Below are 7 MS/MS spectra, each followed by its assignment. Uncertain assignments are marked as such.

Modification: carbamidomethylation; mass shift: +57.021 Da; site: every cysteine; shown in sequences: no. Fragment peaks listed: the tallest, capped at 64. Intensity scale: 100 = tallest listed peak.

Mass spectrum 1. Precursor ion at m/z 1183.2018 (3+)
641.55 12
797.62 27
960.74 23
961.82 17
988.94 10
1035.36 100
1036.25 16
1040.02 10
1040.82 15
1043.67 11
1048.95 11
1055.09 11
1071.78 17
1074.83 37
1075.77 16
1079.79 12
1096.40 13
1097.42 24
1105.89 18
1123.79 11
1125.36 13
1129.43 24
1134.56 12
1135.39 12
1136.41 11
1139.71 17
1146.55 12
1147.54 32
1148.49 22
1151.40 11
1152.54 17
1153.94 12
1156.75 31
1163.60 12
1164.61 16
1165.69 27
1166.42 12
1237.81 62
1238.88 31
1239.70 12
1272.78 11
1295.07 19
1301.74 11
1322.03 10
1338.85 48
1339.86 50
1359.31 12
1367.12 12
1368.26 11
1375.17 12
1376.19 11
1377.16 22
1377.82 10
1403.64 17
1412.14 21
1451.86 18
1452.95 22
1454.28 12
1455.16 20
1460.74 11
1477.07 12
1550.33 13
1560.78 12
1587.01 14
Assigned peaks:
  1237.81 y10
  1339.86 y11 M+1
  1338.85 y11
  1074.83 y9
  1238.88 y10 M+1
  797.62 y7
  960.74 y8
  1105.89 b19++
  1451.86 y12
  961.82 y8 M+1
  1075.77 y9 M+1
  1550.33 y26++
  1477.07 y25++
  1454.28 b25++
  641.55 y5
Putative IDs:
  YTLAM(ox)MGYAEEDKTTVM(ox)ELTYNYGVTEYTK - 45%
  YTLAMM(ox)GYAEEDKTTVM(ox)ELTYNYGVTEYTK - 25%
  YTLAM(ox)M(ox)GYAEEDKTTVMELTYNYGVTEYTK - 15%

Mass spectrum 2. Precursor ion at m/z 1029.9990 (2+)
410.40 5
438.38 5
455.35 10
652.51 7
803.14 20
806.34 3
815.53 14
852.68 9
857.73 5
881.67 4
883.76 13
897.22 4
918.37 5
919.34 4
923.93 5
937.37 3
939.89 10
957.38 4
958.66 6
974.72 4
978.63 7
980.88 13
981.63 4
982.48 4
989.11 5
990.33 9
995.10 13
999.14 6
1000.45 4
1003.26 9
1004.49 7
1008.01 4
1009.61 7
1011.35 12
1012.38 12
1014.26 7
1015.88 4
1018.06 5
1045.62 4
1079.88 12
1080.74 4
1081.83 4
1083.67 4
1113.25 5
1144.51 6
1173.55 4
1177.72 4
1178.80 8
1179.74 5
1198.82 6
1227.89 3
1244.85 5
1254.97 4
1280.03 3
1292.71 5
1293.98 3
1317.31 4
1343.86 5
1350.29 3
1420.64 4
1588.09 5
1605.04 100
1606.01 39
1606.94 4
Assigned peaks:
  1605.04 y13
  1606.01 y13 M+1
  803.14 y13++
  815.53 y6
  980.88 b10
  1079.88 y8
  455.35 b5
  852.68 y14++
  1178.80 y9
  652.51 y5
  978.63 y7
  1244.85 b12
  438.38 b5-NH3
  1179.74 y9 M+1
  881.67 b9
  1080.74 y8 M+1
  1227.89 b12-NH3
Putative IDs:
  AGQVVPSNQVTYYFQDSR - 90%

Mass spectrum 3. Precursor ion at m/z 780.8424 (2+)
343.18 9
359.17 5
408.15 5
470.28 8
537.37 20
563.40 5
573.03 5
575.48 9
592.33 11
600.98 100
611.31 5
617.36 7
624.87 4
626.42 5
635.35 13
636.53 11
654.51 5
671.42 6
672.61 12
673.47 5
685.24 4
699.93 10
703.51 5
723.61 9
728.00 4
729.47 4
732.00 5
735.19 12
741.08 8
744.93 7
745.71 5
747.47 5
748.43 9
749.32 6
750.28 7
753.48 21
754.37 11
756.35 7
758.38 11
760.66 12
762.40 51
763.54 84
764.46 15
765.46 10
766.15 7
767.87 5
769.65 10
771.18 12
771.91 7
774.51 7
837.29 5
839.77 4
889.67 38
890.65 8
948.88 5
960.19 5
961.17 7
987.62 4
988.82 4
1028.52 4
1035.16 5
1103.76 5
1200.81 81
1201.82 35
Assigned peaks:
  600.98 y11++
  1200.81 y11
  889.67 y8
  1201.82 y11 M+1
  672.61 b7
  769.65 b8-H2O
  575.48 y5
  343.18 b4-H2O
  890.65 y8 M+1
  774.51 y7
  654.51 b7-H2O
  673.47 b7 M+1
  703.51 y6
  1103.76 y10
  988.82 y9
Putative IDs:
  SDSAPDVDAQAEAER - 99%

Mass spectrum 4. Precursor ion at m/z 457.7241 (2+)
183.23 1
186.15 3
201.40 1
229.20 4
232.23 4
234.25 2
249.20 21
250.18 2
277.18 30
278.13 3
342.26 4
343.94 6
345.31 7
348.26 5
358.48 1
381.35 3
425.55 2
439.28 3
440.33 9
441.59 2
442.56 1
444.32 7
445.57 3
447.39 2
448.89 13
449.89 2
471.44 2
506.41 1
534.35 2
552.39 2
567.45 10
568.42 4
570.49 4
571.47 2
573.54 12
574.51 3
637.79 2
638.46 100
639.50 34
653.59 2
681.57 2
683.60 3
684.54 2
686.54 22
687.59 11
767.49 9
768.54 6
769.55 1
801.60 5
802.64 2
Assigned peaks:
  638.46 y5
  639.50 y5 M+1
  277.18 b2
  249.20 a2
  448.89 prec-H2O++
  567.45 y4
  767.49 y6
  348.26 b3
  568.42 y4 M+1
  381.35 y3
  534.35 b4
  234.25 y2
Putative IDs:
  FEAWFSK - 99%

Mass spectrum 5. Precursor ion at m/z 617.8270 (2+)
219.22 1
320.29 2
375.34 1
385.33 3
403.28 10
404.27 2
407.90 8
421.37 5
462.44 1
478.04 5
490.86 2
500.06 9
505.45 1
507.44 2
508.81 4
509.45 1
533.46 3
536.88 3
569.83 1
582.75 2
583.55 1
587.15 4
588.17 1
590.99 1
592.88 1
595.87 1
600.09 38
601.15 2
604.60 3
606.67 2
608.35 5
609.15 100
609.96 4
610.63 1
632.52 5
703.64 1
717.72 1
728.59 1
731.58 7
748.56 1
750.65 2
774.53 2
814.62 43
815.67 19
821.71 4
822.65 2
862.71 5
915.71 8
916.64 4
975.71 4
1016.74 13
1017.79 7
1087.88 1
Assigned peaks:
  609.15 prec-H2O++
  814.62 y7
  1016.74 y9
  403.28 b4-H2O or y3-NH3
  500.06 y9-H2O++
  915.71 y8
  407.90 y7++
  1017.79 y9 M+1
  421.37 b4
  916.64 y8 M+1
  507.44 y4
  728.59 b7
Putative IDs:
  FATTPPLSSWK - 99%

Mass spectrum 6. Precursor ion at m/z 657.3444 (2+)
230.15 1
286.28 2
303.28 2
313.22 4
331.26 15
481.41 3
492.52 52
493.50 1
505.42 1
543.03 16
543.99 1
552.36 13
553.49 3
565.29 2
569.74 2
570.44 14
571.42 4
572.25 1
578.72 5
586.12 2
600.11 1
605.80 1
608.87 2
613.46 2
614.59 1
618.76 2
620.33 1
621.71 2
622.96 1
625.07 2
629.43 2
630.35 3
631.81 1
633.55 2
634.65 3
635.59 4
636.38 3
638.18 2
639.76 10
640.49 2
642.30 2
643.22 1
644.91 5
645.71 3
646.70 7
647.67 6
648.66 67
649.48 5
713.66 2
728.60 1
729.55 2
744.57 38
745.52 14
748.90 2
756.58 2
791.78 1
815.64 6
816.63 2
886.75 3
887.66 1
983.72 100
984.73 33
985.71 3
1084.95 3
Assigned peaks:
  983.72 y11
  648.66 prec-H2O++
  492.52 y11++
  744.57 y8
  984.73 y11 M+1
  543.03 y12++
  331.26 b4
  570.44 b7
  745.52 y8 M+1
  552.36 b7-H2O
  815.64 y9
  578.72 y13++
  313.22 b4-H2O
  571.42 b7 M+1
  553.49 b7-H2O M+1
  481.41 b6-H2O
  886.75 y10
  303.28 a4
  629.43 y7-H2O
  816.63 y9 M+1
  887.66 y10 M+1
Putative IDs:
  SAATPAAPAASAATR - 99%

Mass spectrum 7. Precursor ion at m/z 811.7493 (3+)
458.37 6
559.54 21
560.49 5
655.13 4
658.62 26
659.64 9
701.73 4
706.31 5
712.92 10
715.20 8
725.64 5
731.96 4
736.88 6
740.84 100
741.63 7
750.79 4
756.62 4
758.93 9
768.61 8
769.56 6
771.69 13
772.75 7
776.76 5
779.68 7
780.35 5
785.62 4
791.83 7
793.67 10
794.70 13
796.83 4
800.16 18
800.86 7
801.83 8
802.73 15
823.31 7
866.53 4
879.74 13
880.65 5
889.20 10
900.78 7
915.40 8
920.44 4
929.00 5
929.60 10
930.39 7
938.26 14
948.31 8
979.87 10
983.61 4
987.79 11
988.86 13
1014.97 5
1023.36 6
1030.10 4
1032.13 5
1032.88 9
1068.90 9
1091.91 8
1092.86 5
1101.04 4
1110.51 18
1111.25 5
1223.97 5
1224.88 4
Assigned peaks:
  658.62 y6
  559.54 y5
  938.26 b16++
  879.74 b15-H2O++
  771.69 y7
  988.86 b17++
  987.79 y9
  979.87 b17-H2O++
  659.64 y6 M+1
  772.75 y7 M+1
  900.78 y8
  560.49 y5 M+1
Putative IDs:
  EIKDLYDHGFDISELVTSPVR - 90%

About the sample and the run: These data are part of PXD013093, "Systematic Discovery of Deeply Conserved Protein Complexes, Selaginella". Taxonomy: Selaginella moellendorffii. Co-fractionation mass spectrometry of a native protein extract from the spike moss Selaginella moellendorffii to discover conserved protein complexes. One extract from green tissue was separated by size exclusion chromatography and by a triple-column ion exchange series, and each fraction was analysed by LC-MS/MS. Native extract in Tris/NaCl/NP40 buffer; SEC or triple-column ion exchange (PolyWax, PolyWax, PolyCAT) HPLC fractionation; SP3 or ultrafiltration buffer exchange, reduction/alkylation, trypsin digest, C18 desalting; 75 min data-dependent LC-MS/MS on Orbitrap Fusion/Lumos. Proteins were cut into peptides with trypsin. MS instrument: Orbitrap Fusion Lumos. Fragment m/z values are accurate only to about 0.5.